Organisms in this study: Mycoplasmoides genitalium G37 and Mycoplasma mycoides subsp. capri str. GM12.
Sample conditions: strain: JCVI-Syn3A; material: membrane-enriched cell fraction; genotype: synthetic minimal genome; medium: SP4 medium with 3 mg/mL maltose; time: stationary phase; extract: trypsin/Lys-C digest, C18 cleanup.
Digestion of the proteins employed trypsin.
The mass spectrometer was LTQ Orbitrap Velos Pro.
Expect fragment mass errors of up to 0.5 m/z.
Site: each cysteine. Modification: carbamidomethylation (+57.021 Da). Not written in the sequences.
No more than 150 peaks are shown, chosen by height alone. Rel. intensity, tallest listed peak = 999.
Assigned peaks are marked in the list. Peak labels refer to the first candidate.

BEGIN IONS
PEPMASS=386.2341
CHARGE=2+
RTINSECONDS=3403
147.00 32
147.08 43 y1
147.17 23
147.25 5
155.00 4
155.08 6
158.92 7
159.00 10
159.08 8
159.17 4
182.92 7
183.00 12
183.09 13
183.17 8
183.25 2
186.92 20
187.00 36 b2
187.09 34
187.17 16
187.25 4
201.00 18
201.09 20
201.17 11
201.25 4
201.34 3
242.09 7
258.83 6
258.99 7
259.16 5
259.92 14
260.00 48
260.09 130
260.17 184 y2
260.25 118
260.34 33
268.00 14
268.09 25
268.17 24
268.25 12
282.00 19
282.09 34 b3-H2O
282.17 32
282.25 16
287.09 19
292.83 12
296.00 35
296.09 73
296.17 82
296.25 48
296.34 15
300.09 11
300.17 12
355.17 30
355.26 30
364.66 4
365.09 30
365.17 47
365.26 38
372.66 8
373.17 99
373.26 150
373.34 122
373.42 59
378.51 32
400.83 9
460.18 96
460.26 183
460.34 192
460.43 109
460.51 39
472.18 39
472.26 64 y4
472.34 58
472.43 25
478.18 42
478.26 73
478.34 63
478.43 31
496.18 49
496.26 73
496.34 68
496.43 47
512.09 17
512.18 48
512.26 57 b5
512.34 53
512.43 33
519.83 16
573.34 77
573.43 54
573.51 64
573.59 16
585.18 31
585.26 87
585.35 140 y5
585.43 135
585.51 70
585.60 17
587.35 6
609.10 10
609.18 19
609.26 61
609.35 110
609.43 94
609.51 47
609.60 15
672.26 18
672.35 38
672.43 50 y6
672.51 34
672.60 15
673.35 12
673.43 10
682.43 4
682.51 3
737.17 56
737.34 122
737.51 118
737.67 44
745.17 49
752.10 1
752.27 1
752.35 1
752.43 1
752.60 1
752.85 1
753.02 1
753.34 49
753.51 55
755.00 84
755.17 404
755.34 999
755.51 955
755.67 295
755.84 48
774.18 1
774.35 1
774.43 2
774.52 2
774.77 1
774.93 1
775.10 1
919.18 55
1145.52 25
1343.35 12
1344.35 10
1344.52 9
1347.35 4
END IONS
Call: VSLPDIK, toss-up
Precursor neutral mass: 770.454 Da